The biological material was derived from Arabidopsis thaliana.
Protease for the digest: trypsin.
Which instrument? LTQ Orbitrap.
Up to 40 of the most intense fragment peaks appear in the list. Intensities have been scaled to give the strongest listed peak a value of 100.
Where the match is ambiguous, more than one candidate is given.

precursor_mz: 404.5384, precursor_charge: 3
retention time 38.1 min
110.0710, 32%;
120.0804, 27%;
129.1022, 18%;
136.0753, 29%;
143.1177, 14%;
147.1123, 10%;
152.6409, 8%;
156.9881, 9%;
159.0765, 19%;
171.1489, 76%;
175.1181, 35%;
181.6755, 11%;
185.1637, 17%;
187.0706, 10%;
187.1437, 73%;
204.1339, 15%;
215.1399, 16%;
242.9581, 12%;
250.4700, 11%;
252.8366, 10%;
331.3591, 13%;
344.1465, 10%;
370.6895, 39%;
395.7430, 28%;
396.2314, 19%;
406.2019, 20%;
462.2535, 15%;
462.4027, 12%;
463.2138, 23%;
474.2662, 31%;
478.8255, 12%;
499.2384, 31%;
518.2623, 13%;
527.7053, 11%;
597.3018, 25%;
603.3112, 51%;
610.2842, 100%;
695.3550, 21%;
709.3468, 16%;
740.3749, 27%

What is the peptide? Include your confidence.
TIDAAHEAVER, 99%

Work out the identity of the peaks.
175.1181 (y1+), 474.2662 (y4+), 603.3112 (y5+), 740.3749 (y6+), 370.6895 (y6++), 406.2019 (y7++), 499.2384 (y9++), 215.1399 (b2+), 187.1437 (a2+), 110.0710 (immonium H)

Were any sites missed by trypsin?
None were missed.

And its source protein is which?
Nuclear pore complex protein NUP85 (NUP85, Q8RXH2), residues 619 to 629; the same sequence is also encoded elsewhere (other genes: 1).

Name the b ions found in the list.
b2.